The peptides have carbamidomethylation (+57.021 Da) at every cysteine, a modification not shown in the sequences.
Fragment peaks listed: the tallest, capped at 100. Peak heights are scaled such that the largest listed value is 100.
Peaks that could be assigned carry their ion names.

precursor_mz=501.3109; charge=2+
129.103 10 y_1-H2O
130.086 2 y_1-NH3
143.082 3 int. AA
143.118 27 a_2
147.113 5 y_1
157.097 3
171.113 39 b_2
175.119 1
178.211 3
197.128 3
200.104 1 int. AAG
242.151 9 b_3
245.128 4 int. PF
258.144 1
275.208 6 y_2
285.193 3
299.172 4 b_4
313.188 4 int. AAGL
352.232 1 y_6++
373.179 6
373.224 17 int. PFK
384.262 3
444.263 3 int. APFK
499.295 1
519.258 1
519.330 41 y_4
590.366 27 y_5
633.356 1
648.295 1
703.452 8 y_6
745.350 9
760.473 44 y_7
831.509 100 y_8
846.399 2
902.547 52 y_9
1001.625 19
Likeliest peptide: VAAGLAPFKK
Estimated confidence: 0.99
Molecular formula: C48H80N12O11
Monoisotopic mass: 1000.6070 Da
Precursor mass error: +0.3 ppm
Matched intensity: 88%
Bonds covered: 8 of 9
From protein: Catalase (LOC113495760, A0A7E5VQN8)
Measured neutral mass: 1000.607 Da
Order taken from the database: P7-F8

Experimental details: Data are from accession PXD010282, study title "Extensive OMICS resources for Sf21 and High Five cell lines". Species in the dataset: Spodoptera frugiperda and Trichoplusia ni. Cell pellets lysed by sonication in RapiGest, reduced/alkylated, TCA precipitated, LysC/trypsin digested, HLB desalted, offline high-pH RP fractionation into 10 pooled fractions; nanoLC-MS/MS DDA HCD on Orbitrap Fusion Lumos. The sample: strain: High Five; material: cells; extract: tryptic peptides, high pH reversed-phase prefractionated; method: MaxQuant Andromeda peak list, HCD FTMS. Digestion of the proteins employed trypsin. Fragment peaks have been charge-reduced to 1+ wherever their charge could be determined.